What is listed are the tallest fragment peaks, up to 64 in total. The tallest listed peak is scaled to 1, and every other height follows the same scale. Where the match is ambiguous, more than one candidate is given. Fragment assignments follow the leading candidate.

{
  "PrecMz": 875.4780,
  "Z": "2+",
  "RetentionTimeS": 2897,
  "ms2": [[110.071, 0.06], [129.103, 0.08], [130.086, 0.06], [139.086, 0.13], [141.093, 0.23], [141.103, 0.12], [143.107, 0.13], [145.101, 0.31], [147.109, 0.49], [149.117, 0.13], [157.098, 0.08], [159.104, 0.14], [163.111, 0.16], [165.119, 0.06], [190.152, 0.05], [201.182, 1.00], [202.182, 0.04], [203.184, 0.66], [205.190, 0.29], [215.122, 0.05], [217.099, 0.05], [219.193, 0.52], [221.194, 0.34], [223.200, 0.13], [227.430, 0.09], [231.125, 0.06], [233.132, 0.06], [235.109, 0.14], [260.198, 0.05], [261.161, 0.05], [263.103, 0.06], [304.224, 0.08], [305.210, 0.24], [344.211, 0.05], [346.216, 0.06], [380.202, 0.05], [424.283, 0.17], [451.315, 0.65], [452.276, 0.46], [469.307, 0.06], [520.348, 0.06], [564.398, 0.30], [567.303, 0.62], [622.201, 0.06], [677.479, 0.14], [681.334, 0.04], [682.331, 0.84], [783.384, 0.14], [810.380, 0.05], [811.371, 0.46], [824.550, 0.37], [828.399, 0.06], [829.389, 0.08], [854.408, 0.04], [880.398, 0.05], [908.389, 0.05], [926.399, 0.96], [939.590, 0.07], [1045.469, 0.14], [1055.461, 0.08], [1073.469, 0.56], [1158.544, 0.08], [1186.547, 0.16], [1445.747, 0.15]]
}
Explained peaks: 451.315 is y1 +K[iTRAQ8plex]; 564.398 is y2 +L; 677.479 is y3 +I; 824.550 is y4 +F; 452.276 is b1 +[iTRAQ8plex]-F; 567.303 is b2 +D; 682.331 is b3 +D; 811.371 is b4 +E; 926.399 is b5 +N[Deamidated]; 1073.469 is b6 +F; 1186.547 is b7 +I; 908.389 is b5-H2O; 1055.461 is b6-H2O; 424.283 is a1; 1045.469 is a6; 263.103 is internal N[Deamidated]F; 305.210 is intact tag
Peptide call: [iTRAQ8plex]-FDDEN[Deamidated]FILK[iTRAQ8plex]
Assignment confidence: near certain
Also possible: n/a
Chemical formula: C67[13C]14H124N16[15N]2O24; Theoretical neutral mass: 1748.9446 Da; Precursor mass error: -1.8 ppm; Intensity explained: 47%; Cleavages seen: 8 of 8; Precursor neutral mass: 1748.941 Da; Order taken from the database: none

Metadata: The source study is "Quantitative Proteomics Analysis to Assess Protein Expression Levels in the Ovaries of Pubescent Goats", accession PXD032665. Sample source (organism): Capra hircus. Experimental condition: strain: Anhui white goat; material: ovary; itraq mix: prepubertal and pubertal ovaries. Digestion of the proteins employed trypsin. The mass spectrometer used for acquisition was Q Exactive HF.